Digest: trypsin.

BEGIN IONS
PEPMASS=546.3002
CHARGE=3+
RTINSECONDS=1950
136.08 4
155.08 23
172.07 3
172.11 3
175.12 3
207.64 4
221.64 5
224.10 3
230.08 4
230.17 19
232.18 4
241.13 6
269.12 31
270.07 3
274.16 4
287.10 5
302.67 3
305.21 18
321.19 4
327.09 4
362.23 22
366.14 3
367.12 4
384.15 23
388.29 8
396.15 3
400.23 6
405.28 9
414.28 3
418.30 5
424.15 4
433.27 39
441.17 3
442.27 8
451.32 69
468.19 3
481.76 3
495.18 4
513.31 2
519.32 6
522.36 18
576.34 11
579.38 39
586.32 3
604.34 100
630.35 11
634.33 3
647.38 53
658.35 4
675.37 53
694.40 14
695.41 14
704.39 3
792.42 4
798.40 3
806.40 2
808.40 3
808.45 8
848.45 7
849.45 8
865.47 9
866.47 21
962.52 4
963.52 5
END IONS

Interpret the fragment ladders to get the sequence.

The precursor, m/z 546.3002 with charge state 3+, has neutral mass 1635.879 Da.

Here is the y series, read from the C-terminus and starting from water plus a proton (19.018):
y1 451.32: +432.30 = K(+304.21)
y2 522.36: +71.04 = A
y3 579.38: +57.02 = G
y4 694.40: +115.02 = D
y5 808.45: +114.05 = N
y6 865.47: +57.02 = G
y7 962.52: +97.05 = P
Remaining mass between the last y ion and MH+: 674.37 = residues left unassigned

b series, N-terminal end first, starting from the mass of a proton (1.007):
b1 362.23: +361.22 = G with the terminal +304.21
b2 433.27: +71.04 = A
b4 604.34: +171.07 = a gap consistent with G + N
b5 675.37: +71.03 = A

So far the sequence reads (tmtpro)-GA[gap 171.07]APGNDGAK(tmtpro), with masses in place of the unread parts.

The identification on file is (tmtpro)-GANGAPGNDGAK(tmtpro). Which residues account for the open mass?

171.07 Da is NG, whose residues add up to 171.064.
Calculated mass 1635.883 Da; observed 1635.879 Da.

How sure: 0.99
Fragment assignments: {"155.08": "int PG", "172.07": "int NG", "230.08": "int ND", "269.12": "int PGN", "287.10": "int GND", "305.21": "whole tag", "362.23": "b1", "384.15": "int PGND", "405.28": "a2", "433.27": "b2", "441.17": "int PGNDG", "451.32": "y1", "481.76": "y7^2", "519.32": "a3", "522.36": "y2", "576.34": "a4", "579.38": "y3", "586.32": "b4-18", "604.34": "b4", "647.38": "a5", "658.35": "b5-17", "675.37": "b5", "694.40": "y4", "808.45": "y5", "848.45": "y6-17", "865.47": "y6", "962.52": "y7"}